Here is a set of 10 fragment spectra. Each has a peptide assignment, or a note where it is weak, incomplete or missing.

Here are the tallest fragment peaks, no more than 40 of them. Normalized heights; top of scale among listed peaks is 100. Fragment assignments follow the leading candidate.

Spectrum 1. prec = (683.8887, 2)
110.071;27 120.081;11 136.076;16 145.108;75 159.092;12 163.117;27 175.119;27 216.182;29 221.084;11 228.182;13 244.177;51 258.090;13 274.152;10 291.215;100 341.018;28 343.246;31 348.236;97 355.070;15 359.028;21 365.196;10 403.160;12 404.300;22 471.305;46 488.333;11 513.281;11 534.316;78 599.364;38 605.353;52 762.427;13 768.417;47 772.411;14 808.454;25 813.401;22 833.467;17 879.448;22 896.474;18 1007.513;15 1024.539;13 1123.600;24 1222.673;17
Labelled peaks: y1 +K[iTRAQ4plex] = 291.22 | y2 +G = 348.24 | y3 +W = 534.32 | y4 +A = 605.35 | y5 +Y = 768.42 | y6 +Q = 896.47 | y7 +Q = 1024.54 | y8 +V = 1123.60 | b1 +[iTRAQ4plex]-V = 244.18 | b2 +V = 343.25 | b3 +Q = 471.31 | b4 +Q = 599.36 | b5 +Y = 762.43 | b6 +A = 833.47 | y6-NH3 = 879.45 | y7-NH3 = 1007.51 | a1 = 216.18 | imm. Y = 136.08 | imm. W = 159.09 | cleaved tag = 145.11
Shortlist:
* [iTRAQ4plex]-VVQQYAWGK[iTRAQ4plex], high
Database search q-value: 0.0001 | From protein: Mannose-6-phosphate isomerase (Mpi, Q924M7) | Organism: Mus musculus | Neutral mass: 1365.763 Da | Order not shown by the fragments: none

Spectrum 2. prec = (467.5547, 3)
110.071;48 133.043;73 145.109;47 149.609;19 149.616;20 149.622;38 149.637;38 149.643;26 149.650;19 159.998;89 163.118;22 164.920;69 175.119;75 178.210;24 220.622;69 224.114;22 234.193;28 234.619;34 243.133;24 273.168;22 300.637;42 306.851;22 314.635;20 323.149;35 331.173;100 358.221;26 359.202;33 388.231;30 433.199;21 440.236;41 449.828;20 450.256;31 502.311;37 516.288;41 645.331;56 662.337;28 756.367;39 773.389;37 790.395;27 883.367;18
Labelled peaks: y1 +R = 175.12 | y3 +NV = 388.23 | y4 +Q = 516.29 | y5 +E = 645.33 | y6 +Q = 773.39 | b2 +[iTRAQ4plex]-AD = 331.17 | b3^2 +H = 234.62 | b4^2 +C[Carbamidomethyl] = 314.64 | y6-NH3 = 756.37 | a3 = 440.24 | imm. H = 110.07 | imm. C(cam) = 133.04 | cleaved tag = 145.11
Shortlist:
* [iTRAQ4plex]-ADHC[Carbamidomethyl]QEQNVR, high
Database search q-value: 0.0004 | From protein: Oxaloacetate tautomerase Fahd2a, mitochondrial (Fahd2a, Q3TC72) | Organism: Mus musculus | Neutral mass: 1399.642 Da | Order not shown by the fragments: A1-D2, N8-V9

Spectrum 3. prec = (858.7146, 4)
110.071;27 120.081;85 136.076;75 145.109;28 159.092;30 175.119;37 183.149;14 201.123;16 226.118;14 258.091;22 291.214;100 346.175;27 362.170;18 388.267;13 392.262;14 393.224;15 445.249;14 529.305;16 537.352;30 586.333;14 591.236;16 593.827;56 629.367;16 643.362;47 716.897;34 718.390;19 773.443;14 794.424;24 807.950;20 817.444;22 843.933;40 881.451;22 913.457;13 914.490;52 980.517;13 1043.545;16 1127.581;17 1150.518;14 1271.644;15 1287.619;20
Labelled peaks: y1 +K[iTRAQ4plex] = 291.21 | y3 +FV = 537.35 | y14^2 = 843.93 | b7^2 = 529.31 | b8^2 +E = 593.83 | b9^2 +V = 643.36 | b10^2 +F = 716.90 | b11^2 +L = 773.44 | b12-H2O^2 = 807.95 | int. LS = 201.12 | int. PC[Carbamidomethyl] = 258.09 | imm. H = 110.07 | imm. F = 120.08 | cleaved tag = 145.11
Shortlist:
* [iTRAQ4plex]-GFHGIK[iTRAQ4plex]EEVFLSIPC[Carbamidomethyl]VLGQSGITDFVK[iTRAQ4plex] + a sodium ion in place of a proton (+21.982 Da) (site open), low
Neutral mass: 3430.829 Da

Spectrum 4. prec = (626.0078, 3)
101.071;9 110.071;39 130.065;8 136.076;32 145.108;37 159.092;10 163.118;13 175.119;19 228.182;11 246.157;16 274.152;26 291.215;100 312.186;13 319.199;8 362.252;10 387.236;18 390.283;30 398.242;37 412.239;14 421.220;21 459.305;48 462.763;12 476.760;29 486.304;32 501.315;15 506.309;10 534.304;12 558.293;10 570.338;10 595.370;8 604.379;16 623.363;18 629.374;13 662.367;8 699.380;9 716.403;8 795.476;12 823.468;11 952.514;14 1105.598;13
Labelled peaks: y1 +K[iTRAQ4plex] = 291.22 | y2 +V = 390.28 | b3^2 +[iTRAQ4plex]-K[iTRAQ4plex]YG = 319.20 | b4 +W = 823.47 | b4^2 = 412.24 | b5 +E = 952.51 | b5^2 = 476.76 | b6^2 +Y = 558.29 | y3-NH3 = 501.32 | y4-NH3 = 629.37 | a4 = 795.48 | imm. Q = 101.07 | imm. Y = 136.08 | imm. W = 159.09 | cleaved tag = 145.11
Shortlist:
* [iTRAQ4plex]-K[iTRAQ4plex]YGWEYNQQVK[iTRAQ4plex] picked at isotope +1, fairly high
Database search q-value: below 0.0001 | From protein: Thioredoxin reductase 3 (Txnrd3, Q99MD6) | Organism: Mus musculus | Neutral mass: 1875.002 Da (M+1 peak) | Order not shown by the fragments: K1-G3, N7-Q9

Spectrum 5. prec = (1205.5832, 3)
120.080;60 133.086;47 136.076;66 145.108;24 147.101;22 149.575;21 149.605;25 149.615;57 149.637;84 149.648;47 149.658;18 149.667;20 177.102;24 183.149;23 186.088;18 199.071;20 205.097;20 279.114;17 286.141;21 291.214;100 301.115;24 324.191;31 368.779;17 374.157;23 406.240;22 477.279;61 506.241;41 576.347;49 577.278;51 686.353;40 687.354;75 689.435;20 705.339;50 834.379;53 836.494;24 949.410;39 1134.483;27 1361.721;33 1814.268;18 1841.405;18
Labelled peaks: y1 +K[iTRAQ4plex] = 291.21 | y2 +D = 406.24 | y3 +A = 477.28 | y4 +V = 576.35 | y5 +L = 689.44 | y6 +F = 836.49 | y11 = 1361.72 | b3 +[iTRAQ4plex]-MTE = 506.24 | b4 +A = 577.28 | b5 +Q = 705.34 | b6 +E = 834.38 | b7 +D = 949.41 | b9 +GQ = 1134.48 | int. FG-CO = 177.10 | int. GQ = 186.09 | int. FG = 205.10 | int. VAD = 286.14 | int. DGQ = 301.12 | imm. F = 120.08 | imm. Y = 136.08 | cleaved tag = 145.11
Shortlist:
* [iTRAQ4plex]-MTEAQEDGQSTSELIGQ[Deamidated]FGVGFYSAFLVADK[iTRAQ4plex], low
* [iTRAQ4plex]-MTEAQEDGQSTSELIGQFGVGFYSAFLVADK[iTRAQ4plex] picked at isotope +1, very low
From protein: Endoplasmin (Hsp90b1, P08113) | Organism: Mus musculus | Neutral mass: 3613.728 Da

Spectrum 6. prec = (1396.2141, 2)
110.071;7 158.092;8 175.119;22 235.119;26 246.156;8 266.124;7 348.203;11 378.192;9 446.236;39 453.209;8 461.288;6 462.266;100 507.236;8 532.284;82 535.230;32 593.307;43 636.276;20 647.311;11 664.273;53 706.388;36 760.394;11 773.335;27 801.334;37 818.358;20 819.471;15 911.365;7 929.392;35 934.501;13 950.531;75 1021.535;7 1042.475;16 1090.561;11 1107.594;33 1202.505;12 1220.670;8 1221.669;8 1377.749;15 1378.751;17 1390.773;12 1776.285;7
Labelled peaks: y1 +R = 175.12 | y6 = 532.28 | y7 +D = 647.31 | y8 +L = 760.39 | y11 +PHI = 1107.59 | y12 +L = 1220.67 | y14 +AV = 1390.77 | b1 +[iTRAQ4plex]-T = 246.16 | b3 +C[Carbamidomethyl]E = 535.23 | b4 +E = 664.27 | b5 +H = 801.33 | b6 +Q = 929.39 | b7 +L = 1042.48 | b8 +C[Carbamidomethyl] = 1202.51 | y1-NH3 = 158.09 | y11-NH3 = 1090.56 | a2 = 378.19 | a3 = 507.24 | a4 = 636.28 | a5 = 773.34 | int. PH = 235.12 | int. HQ = 266.12 | int. LPH = 348.20 | int. LPHI = 461.29 | imm. H = 110.07 | y12+i = 1221.67
Shortlist:
* [iTRAQ4plex]-TC[Carbamidomethyl]EEHQLC[Carbamidomethyl]VVAVLPHILDTGAAGR picked at isotope +1, high
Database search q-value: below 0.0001 | From protein: Protein disulfide-isomerase A6 (Pdia6, Q922R8) | Organism: Mus musculus | Neutral mass: 2790.414 Da (M+1 peak) | Order not shown by the fragments: C2-E3, A11-V12, P14-I16, T19-G23

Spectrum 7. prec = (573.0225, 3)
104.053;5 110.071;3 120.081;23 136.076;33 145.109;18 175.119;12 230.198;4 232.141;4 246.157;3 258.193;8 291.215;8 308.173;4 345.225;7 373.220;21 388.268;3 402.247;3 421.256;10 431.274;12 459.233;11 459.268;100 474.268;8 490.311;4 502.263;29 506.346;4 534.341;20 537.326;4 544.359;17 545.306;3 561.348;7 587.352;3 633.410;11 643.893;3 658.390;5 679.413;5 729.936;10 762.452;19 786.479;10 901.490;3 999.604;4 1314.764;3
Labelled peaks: y1 +R = 175.12 | y8^2 = 587.35 | y9^2 +L = 643.89 | y10^2 +A = 679.41 | y11^2 +T = 729.94 | b1 +[iTRAQ4plex]-I = 258.19 | b7^2 = 537.33 | b9^2 +IE = 658.39 | a1 = 230.20 | cleaved tag = 145.11
Shortlist:
* [iTRAQ4plex]-ITALK[iTRAQ4plex]EEIELLR picked at isotope +1, fairly high
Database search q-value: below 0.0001 | From protein: Cilia- and flagella-associated protein 44 (Cfap44, E9Q5M6) | Organism: Mus musculus | Neutral mass: 1716.046 Da (M+1 peak) | Order not shown by the fragments: K5-E7, I8-E9

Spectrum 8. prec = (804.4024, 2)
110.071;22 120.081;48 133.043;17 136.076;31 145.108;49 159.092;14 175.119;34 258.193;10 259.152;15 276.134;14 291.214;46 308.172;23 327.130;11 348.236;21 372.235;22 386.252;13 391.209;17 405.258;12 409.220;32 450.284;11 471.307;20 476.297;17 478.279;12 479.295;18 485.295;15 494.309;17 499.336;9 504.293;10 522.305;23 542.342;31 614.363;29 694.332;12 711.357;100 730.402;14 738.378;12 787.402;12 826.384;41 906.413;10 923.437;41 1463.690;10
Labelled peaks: y1 +R = 175.12 | y5 = 711.36 | y6 +N[Deamidated] = 826.38 | y7 +P = 923.44 | b1 +[iTRAQ4plex]-Y = 308.17 | b2 +T = 409.22 | b3 +L = 522.31 | y5-NH3 = 694.33 | y7-NH3 = 906.41 | b2-H2O = 391.21 | b3-H2O = 504.29 | a3 = 494.31 | int. FQ = 276.13 | int. PN[Deamidated]N = 327.13 | imm. F = 120.08 | imm. Y = 136.08 | cleaved tag = 145.11
Shortlist:
* [iTRAQ4plex]-YTLYPN[Deamidated]NFQFR, high
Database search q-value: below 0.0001 | From protein: Beta-hexosaminidase subunit alpha (Hexa, P29416) | Organism: Mus musculus | Neutral mass: 1606.790 Da | Order not shown by the fragments: N7-F10

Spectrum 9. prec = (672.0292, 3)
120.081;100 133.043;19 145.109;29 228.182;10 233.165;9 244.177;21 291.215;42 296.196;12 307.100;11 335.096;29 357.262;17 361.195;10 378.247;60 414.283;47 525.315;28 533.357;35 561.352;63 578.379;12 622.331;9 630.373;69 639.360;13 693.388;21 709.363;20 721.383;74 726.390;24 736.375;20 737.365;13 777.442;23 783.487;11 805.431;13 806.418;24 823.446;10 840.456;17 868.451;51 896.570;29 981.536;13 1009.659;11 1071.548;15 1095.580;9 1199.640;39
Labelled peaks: nothing assigned
Shortlist: unidentified
Neutral mass: 2013.066 Da

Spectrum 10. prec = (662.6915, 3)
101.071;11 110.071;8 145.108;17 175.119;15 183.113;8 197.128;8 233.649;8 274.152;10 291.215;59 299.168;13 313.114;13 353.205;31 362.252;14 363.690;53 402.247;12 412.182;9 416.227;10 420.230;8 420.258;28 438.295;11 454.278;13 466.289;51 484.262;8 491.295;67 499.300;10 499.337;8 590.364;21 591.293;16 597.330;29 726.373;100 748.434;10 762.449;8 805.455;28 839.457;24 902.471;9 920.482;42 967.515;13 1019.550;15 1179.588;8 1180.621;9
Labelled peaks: y1 +K[iTRAQ4plex] = 291.22 | y2 +E = 420.26 | y3 +A = 491.30 | y4 +V = 590.36 | y6 +GT = 748.43 | y7 +G = 805.46 | y8 +N[Deamidated] = 920.48 | y9 +V = 1019.55 | b2 +[iTRAQ4plex]-AH = 353.21 | b3 +L = 466.29 | b3^2 = 233.65 | b4 +M = 597.33 | b4^2 = 299.17 | b5 +E = 726.37 | b5^2 = 363.69 | b6 +I = 839.46 | b6^2 = 420.23 | b7 +Q = 967.52 | b7^2 = 484.26 | y2-H2O = 402.25 | y8-H2O = 902.47 | a3 = 438.30 | imm. Q = 101.07 | imm. H = 110.07 | cleaved tag = 145.11
Shortlist:
* [iTRAQ4plex]-AHLMEIQVN[Deamidated]GGTVAEK[iTRAQ4plex], fairly high
From protein: Large ribosomal subunit protein uL3 (Rpl3, P27659) | Organism: Mus musculus | Neutral mass: 1985.053 Da | Order not shown by the fragments: A1-H2, G11-T12

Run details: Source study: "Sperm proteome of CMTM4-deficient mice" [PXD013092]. Organism: Mus musculus. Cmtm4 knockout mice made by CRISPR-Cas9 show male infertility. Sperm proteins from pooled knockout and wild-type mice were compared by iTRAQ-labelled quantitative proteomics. The protease used was trypsin. Instrument used: Q Exactive.